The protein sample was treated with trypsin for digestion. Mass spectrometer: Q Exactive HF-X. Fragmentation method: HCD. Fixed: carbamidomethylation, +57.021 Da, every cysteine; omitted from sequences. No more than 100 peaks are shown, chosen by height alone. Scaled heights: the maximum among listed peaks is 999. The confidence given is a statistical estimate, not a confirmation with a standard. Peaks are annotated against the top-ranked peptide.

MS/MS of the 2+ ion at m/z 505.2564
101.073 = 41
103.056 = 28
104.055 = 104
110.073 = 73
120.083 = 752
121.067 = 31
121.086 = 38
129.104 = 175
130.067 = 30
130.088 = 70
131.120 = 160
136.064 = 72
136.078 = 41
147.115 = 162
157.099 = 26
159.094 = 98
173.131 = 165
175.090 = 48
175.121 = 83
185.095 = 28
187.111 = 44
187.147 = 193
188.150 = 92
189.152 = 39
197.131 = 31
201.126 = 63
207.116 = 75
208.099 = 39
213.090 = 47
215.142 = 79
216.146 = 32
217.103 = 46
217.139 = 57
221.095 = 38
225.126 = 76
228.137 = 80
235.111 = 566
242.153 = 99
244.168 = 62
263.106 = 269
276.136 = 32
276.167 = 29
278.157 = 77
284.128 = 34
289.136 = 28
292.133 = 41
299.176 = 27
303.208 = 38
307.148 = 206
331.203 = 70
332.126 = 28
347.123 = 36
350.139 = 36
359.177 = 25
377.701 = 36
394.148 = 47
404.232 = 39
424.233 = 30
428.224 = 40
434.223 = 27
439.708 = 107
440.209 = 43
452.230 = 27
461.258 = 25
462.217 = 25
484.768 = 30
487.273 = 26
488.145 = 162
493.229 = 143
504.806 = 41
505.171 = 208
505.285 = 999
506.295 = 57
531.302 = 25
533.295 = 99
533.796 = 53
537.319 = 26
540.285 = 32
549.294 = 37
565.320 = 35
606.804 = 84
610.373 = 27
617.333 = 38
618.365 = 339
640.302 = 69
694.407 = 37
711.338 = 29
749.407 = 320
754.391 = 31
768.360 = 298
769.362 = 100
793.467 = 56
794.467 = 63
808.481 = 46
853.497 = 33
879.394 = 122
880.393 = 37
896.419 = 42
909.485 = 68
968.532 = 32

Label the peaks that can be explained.
101.073 [imm. Q] | 120.083 [imm. F] | 121.086 [imm. F+i] | 129.104 [y(1)-H2O] | 130.088 [y(1)-NH3] | 147.115 [y(1)] | 159.094 [imm. W] | 225.126 [b(2)-NH3] | 242.153 [b(2)] | 276.136 [int. GAF] | 289.136 [y(2)-H2O] | 299.176 [b(3)] | 307.148 [y(2)] | 462.217 [int. GAFW] | 493.229 [y(3)] | 640.302 [y(4)] | 711.338 [y(5)] | 768.360 [y(6)] | 769.362 [y(6)+i] | 879.394 [y(7)-NH3] | 880.393 [y(7)-NH3+i] | 896.419 [y(7)]

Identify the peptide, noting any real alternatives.
#1 IQGAFWCK (99%)